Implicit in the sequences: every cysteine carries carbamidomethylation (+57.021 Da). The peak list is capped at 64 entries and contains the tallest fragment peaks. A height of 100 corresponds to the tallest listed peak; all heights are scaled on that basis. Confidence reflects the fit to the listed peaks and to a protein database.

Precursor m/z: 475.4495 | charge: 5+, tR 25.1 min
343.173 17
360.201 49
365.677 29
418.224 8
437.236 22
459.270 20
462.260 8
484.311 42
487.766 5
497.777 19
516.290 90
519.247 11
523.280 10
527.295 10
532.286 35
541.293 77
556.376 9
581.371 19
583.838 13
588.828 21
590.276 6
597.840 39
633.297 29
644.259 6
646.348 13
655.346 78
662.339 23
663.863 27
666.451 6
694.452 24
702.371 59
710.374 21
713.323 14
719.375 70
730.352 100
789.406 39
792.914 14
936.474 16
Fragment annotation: y3 +ANR (360.201); y4 +V (459.270); y5 +G (516.290); y6 +W (702.371); y7 +S (789.406); y8 +F (936.474); b8^2 (462.260); b9^2 +A (497.777); b10^2 +S (541.293); b11^2 +I (597.840); b12^2 +D (655.346); b12^3 (437.236); b13^2 +Q (719.375); b14^2 +F (792.914); y3-NH3 (343.173); b10-H2O^2 (532.286); b11-H2O^2 (588.828); b12-H2O^2 (646.348); b13-H2O^2 (710.374)
Candidate: RLTGKHETASIDQFSWGVANR
Posterior probability: 99%
PTMs: none
Theoretical neutral mass: 2372.1985 Da
Precursor error: +5.3 ppm
Intensity explained: 64%
Cleavages seen: 11 of 20
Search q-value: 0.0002
Neutral mass: 2372.211 Da
Probable co-eluting peptide: KIEIPLPNEQSR (3+), giving b5 (581.371); y5 (633.297); b6 (694.452); y6 (730.352)

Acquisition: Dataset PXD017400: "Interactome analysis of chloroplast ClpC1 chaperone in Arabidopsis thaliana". Sample from Arabidopsis thaliana. Recorded for this sample: material: rosette leaf, StrepTactin affinity eluate. Enzyme used for proteolysis: trypsin. The data come from Q Exactive.